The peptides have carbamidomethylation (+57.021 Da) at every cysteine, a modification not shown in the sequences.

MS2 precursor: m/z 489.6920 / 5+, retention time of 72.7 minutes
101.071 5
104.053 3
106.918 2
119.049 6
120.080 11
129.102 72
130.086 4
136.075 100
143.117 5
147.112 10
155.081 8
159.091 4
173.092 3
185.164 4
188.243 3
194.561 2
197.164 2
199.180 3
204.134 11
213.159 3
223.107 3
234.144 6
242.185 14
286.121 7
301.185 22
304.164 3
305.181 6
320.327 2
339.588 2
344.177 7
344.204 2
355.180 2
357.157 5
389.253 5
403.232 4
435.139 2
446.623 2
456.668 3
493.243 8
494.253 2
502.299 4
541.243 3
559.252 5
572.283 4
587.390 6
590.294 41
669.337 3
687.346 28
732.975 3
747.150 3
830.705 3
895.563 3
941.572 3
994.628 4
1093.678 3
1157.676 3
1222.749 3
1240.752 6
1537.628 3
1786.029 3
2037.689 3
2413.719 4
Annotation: y(1) +K 147.112, y(2) +S 234.144, y(3) +A 305.181, y(5) +GM 493.243, y(6) +P 590.294, y(7) +P 687.346, y(7)(2+) 344.177, b(2) +IK 242.185, b(3) +F 389.253, b(5) +VV 587.390, y(1)-18 129.102, y(1)-17 130.086, y(6)-18 572.283, y(7)-18 669.337, int. PG 155.081, int. LV-28 185.164, int. LV 213.159, int. PGM 286.121, int. PGMA 357.157, int. PPGMAS 541.243, immonium M 104.053, immonium F 120.080, immonium Y 136.075
Possible sequences:
#1 IKFVVKKPELVISYLPPGMASK (highly likely, 90%)
Formula: C117H194N26O28S | Error: -1.7 ppm | Cleavages seen: 9 of 21 | Protein match: General transcription factor II-I (GTF2I, P78347) | Residues: 639-660 | Organism: Homo sapiens | Precursor neutral mass: 2443.424 Da | Order not fixed by the main ion series: I1-K2, K6-L15, G18-M19

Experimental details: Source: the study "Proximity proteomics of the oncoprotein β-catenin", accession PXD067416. The sample was obtained from Homo sapiens. Sample details: strain: HEK293T; material: cells, streptavidin pull-down of biotinylated proteins; treatment: biotin; dose: 500 µM biotin; time: 3 h biotin labelling; medium: DMEM with 10% fetal bovine serum. The sample was digested using trypsin. Note that the data were acquired on LTQ Orbitrap Velos with HCD fragmentation.